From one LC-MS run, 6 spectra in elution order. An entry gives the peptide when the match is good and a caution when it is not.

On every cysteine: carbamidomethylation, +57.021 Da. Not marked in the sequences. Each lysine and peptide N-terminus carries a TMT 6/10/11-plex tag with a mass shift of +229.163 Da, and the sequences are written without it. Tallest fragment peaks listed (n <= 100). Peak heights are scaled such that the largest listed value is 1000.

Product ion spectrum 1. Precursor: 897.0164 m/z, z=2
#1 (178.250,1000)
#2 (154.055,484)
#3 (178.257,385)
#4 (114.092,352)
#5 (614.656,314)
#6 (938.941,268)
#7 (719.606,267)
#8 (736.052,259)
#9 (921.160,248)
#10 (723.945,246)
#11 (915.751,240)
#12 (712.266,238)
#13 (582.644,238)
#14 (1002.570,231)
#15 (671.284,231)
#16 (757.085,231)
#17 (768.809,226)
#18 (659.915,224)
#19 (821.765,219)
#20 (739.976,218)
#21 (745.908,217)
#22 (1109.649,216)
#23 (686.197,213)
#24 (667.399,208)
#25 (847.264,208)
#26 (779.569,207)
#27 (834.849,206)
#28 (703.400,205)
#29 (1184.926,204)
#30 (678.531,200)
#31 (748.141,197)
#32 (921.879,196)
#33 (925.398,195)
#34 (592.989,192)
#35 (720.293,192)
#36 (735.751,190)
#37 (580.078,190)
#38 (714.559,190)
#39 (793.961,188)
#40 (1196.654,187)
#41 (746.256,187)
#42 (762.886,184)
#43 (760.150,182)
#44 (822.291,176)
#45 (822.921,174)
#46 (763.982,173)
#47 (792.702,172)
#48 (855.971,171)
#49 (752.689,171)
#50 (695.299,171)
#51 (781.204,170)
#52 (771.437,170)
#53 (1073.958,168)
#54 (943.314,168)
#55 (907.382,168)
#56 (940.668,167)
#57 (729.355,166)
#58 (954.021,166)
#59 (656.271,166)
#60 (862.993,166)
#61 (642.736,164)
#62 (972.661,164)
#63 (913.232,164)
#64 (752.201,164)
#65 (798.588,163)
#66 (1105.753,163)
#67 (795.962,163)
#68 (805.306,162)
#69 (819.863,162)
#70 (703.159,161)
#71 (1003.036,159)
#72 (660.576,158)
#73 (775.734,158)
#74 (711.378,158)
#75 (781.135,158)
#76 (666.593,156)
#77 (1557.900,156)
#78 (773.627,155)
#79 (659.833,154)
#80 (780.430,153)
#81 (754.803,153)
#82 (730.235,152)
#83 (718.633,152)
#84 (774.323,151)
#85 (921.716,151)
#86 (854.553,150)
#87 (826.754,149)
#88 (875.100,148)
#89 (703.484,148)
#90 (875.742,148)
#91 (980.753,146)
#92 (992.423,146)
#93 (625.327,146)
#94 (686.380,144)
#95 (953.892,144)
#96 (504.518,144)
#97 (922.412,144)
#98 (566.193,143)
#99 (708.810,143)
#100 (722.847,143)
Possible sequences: none found
Neutral mass: 1792.018 Da

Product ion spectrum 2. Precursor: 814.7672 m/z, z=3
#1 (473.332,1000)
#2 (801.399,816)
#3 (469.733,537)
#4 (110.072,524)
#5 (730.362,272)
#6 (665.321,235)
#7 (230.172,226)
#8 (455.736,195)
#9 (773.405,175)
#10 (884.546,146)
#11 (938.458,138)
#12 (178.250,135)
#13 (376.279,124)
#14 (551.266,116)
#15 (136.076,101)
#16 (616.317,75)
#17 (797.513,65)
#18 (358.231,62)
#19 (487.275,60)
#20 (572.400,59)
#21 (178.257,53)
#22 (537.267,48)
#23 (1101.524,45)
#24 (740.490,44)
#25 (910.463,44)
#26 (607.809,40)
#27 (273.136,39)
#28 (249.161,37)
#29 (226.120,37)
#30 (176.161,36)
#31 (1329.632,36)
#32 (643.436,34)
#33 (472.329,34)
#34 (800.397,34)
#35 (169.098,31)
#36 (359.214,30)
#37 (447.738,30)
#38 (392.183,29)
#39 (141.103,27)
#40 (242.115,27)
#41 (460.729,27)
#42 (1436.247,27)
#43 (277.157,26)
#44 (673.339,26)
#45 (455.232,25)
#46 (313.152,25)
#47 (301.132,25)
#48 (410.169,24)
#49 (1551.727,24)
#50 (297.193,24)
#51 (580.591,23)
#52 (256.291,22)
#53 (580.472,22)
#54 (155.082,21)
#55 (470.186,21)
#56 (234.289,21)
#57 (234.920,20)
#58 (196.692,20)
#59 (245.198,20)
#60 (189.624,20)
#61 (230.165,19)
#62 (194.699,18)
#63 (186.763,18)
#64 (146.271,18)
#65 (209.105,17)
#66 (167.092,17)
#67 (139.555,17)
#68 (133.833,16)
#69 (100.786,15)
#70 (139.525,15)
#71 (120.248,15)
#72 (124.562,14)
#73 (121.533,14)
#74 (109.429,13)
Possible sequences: none found
Neutral mass: 2441.280 Da

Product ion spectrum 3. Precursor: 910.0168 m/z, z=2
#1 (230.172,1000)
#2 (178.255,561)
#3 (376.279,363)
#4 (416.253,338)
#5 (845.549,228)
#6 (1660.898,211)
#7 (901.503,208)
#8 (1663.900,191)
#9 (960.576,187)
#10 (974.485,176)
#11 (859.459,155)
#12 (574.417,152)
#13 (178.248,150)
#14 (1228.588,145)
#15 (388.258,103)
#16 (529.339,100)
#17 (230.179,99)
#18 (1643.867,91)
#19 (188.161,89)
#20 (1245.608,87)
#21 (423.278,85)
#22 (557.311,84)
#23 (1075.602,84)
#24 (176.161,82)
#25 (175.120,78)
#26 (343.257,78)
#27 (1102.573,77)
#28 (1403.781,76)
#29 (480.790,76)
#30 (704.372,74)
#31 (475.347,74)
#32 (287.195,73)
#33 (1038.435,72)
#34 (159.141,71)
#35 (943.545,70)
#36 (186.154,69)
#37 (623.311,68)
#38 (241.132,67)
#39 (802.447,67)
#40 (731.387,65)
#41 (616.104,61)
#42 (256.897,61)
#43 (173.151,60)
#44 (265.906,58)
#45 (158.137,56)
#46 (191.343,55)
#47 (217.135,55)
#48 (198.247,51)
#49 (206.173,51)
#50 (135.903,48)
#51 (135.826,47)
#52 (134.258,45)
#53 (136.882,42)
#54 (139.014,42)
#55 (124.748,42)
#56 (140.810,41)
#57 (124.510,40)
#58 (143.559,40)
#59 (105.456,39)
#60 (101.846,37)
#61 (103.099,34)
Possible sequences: no confident match
Neutral mass: 1818.019 Da

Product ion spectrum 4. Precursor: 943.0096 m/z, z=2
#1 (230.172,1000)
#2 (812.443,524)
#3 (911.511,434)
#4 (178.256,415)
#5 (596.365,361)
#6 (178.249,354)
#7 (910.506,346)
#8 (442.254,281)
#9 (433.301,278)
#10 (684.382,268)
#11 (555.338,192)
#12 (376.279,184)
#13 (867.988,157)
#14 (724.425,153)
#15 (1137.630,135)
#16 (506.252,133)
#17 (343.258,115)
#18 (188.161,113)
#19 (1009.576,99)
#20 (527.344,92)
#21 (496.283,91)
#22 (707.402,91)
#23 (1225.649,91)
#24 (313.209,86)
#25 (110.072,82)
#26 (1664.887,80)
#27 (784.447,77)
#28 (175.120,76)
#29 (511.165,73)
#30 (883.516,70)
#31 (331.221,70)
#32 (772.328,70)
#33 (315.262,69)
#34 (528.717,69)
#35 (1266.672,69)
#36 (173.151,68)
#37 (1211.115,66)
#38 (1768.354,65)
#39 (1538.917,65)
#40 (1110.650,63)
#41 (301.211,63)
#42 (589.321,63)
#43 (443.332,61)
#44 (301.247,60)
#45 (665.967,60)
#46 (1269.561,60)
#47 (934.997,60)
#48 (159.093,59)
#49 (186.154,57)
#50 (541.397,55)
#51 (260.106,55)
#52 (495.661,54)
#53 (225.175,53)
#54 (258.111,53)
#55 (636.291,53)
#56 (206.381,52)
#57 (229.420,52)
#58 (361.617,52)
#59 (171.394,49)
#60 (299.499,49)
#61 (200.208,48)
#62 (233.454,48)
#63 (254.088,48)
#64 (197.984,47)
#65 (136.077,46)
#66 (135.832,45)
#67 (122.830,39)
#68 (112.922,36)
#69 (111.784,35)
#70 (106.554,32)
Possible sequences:
#1 M(ox)EIEQVWQYGK	very high
Modified residues: oxidation on M1 | Precursor mass error: +10.0 ppm | Share of listed intensity explained: 55% | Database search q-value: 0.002 | Neutral mass: 1884.005 Da
Fragment ions: 136.08 = immonium Y; 159.09 = immonium W; 230.17 = intact tag; 376.28 = y1; 433.30 = y2; 442.25 = b2-64; 506.25 = b2; 555.34 = b3-64; 596.37 = y3; 684.38 = b4-64; 707.40 = y4-17; 724.43 = y4; 812.44 = b5-64; 910.51 = y5; 911.51 = b6-64; 1009.58 = y6; 1137.63 = y7; 1225.65 = b8-64; 1266.67 = y8

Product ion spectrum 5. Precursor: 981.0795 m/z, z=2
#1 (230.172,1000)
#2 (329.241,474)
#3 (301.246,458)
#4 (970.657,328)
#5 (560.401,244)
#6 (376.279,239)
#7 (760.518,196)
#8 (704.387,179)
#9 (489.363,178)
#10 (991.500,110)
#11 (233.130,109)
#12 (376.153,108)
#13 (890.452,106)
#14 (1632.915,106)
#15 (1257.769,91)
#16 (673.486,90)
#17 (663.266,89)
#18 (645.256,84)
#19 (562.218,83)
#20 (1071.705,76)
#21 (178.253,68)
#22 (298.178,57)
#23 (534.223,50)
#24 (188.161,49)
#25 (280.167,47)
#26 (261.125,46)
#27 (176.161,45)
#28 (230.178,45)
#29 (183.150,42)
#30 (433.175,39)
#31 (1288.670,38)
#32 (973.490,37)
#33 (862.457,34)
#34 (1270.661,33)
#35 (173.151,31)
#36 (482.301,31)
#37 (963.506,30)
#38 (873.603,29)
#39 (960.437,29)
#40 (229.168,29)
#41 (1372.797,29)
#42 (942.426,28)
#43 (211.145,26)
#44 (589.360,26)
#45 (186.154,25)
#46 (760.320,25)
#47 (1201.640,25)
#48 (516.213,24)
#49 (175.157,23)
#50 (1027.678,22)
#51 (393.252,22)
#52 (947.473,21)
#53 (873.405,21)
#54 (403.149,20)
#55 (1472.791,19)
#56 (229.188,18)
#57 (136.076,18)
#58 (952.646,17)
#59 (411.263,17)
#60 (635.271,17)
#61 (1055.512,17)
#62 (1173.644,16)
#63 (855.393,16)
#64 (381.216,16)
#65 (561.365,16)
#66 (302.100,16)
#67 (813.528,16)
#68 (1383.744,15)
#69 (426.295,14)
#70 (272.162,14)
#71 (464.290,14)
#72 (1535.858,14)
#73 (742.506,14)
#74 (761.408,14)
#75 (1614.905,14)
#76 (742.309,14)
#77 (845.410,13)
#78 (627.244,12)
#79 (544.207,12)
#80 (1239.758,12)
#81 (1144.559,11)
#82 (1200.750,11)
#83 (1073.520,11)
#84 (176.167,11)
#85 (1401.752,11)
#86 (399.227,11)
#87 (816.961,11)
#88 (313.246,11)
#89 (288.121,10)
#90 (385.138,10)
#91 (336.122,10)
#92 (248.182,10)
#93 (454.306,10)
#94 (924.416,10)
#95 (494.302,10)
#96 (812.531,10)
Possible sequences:
#1 VPYDGETPISIALK	very high
Modified residues: only the fixed ones | Precursor mass error: +8.0 ppm | Share of listed intensity explained: 85% | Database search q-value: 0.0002 | Neutral mass: 1960.144 Da
Fragment ions: 136.08 = immonium Y; 183.15 = PI-28 internal; 211.15 = PI internal; 230.17 = intact tag; 233.13 = PY-28 internal; 261.13 = PY internal; 272.16 = SIA internal; 280.17 = PIS-18 internal; 288.12 = GET internal; 298.18 = PIS internal; 301.25 = a1; 302.10 = DGE internal; 329.24 = b1; 336.12 = YDG internal; 376.15 = PYD internal; 376.28 = y1; 399.23 = TPIS internal; 403.15 = DGET internal; 411.26 = PISI internal; 426.30 = b2; 433.18 = PYDG internal; 482.30 = PISIA internal; 489.36 = y2; 560.40 = y3; 561.37 = a3; 562.22 = PYDGE internal; 589.36 = b3; 663.27 = PYDGET internal; 673.49 = y4; 704.39 = b4; 742.51 = y5-18; 760.52 = y5; 761.41 = b5; 816.96 = y13^2; 862.46 = a6; 873.60 = y6; 890.45 = b6; 952.65 = y7-18; 963.51 = a7; 970.66 = y7; 973.49 = b7-18; 991.50 = b7; 1071.71 = y8; 1173.64 = a9; 1200.75 = y9; 1201.64 = b9; 1239.76 = y10-18; 1257.77 = y10; 1270.66 = b10-18; 1288.67 = b10; 1372.80 = y11; 1383.74 = b11-18; 1401.75 = b11; 1472.79 = b12; 1535.86 = y12; 1614.91 = y13-18; 1632.92 = y13

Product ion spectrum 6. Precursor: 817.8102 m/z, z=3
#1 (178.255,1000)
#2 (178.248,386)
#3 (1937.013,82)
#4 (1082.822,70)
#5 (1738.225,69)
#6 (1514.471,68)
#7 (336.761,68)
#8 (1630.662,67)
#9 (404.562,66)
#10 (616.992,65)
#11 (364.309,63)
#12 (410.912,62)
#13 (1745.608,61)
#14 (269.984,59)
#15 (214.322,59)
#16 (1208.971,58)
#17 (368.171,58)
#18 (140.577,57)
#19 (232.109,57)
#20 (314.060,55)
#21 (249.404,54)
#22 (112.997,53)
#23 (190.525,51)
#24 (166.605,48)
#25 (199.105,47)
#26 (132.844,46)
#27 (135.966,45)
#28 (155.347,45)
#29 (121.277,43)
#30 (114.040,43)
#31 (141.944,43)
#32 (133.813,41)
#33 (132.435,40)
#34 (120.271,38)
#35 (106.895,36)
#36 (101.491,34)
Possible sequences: unassigned
Neutral mass: 2450.409 Da

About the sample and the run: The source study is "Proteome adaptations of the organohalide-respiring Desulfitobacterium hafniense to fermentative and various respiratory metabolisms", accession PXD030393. Sample source (organism): Desulfitobacterium hafniense DCB-2. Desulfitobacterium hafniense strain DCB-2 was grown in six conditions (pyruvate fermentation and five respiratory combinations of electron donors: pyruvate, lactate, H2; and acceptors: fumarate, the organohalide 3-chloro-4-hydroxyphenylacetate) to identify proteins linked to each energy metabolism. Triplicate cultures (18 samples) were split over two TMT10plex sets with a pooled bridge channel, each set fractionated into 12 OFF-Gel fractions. The sample: strain: DCB-2; material: cells; extract: OFF-Gel peptide fraction; fraction: 02. The proteins had been digested by trypsin. MS/MS on Orbitrap Fusion Lumos, fragmentation by HCD.